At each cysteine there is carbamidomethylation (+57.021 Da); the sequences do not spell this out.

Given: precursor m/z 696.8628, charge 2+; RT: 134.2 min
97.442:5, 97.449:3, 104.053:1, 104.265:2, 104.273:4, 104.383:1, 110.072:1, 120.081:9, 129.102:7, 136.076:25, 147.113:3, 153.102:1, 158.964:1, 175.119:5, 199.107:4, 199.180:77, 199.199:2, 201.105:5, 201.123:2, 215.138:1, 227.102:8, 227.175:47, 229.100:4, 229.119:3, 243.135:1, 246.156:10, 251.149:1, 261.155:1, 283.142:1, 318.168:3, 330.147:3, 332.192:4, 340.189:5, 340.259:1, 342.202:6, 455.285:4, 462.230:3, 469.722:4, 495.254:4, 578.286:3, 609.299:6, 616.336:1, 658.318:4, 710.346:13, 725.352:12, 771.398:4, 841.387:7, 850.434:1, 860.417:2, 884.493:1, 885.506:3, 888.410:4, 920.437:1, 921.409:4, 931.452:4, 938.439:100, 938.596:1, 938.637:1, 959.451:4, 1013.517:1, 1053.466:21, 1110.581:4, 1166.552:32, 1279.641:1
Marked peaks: 104.053 imm(M); 120.081 imm(F); 175.119 y1; 199.180 a2; 201.105 int PM-CO; 201.123 int LD-CO; 227.175 b2; 229.100 int PM; 229.119 int LD; 246.156 y2; 330.147 int PMT; 340.259 b3; 342.202 int ILD; 455.285 b4; 462.230 y4; 469.722 y8++; 609.299 y5; 710.346 y6; 841.387 y7; 920.437 y8-H2O; 921.409 y8-NH3; 938.439 y8; 1053.466 y9; 1166.552 y10; 1279.641 y11
Proposed sequence: IILDPMTFSEAR
ID confidence: 0.99
Runners-up: none
Mods: none; Elemental formula: C62H101N15O19S; Theoretical neutral mass: 1391.7119 Da; Mass error: -0.6 ppm; Share of listed intensity explained: 72%; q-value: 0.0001; Protein: Catenin alpha-2 (Ctnna2, Q61301); Measured neutral mass: 1391.711 Da

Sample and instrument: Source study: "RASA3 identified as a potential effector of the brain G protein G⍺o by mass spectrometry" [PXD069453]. Species of origin: Mus musculus. Recorded for this sample: material: whole brain lysate immunoprecipitate; treatment: anti-Gαo IP, GTPγS; dose: 100 µM nucleotide; extract: gel plug in-gel tryptic digest. Digest: trypsin. Fragmentation by HCD; spectra measured on Q Exactive Plus.